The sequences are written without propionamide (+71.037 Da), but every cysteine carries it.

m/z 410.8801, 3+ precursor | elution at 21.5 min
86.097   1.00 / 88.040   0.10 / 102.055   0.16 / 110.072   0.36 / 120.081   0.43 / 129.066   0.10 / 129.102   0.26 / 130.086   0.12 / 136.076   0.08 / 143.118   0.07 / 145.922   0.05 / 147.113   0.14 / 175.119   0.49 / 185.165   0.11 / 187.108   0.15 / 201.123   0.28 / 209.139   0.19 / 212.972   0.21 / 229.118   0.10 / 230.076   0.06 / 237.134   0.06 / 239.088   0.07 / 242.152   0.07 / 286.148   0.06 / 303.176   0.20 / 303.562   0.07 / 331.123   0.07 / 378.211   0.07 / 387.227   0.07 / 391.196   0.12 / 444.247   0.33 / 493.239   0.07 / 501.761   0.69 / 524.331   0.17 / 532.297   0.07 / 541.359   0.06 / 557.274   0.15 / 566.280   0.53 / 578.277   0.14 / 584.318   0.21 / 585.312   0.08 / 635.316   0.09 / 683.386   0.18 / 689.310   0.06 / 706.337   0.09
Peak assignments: {"L/I immonium": 86.097, "y8 2+": 501.761, "y9 2+": 566.280, "y1": 175.119, "y7 2+": 444.247, "a2": 201.123, "y4-NH3": 524.331, "E immonium": 102.055, "y9-H2O 2+": 557.274, "b2": 229.118, "D immonium": 88.040, "internal DNT": 331.123, "y6 2+": 387.227, "internal DN": 230.076, "y4": 541.359}
Assignment: VEDNTMPIRR
Conf.: secure, 99%
Modified residues: none; Elemental formula: C50H87N17O17S; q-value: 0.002; From protein: Heterochromatin protein 1-binding protein 3 (HP1BP3, Q08DU9); Residues: 34-43; Precursor neutral mass: 1229.618 Da; Order taken from the database: T5-M6, P7-R9

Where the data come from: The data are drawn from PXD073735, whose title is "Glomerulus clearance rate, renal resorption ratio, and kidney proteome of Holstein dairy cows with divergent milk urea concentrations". The sample material stems from Bos taurus. The sample: strain: German Holstein; material: kidney cortex and medulla; medium: total mixed ration, 15% crude protein. The protease here was trypsin. The instrument was Q Exactive HF.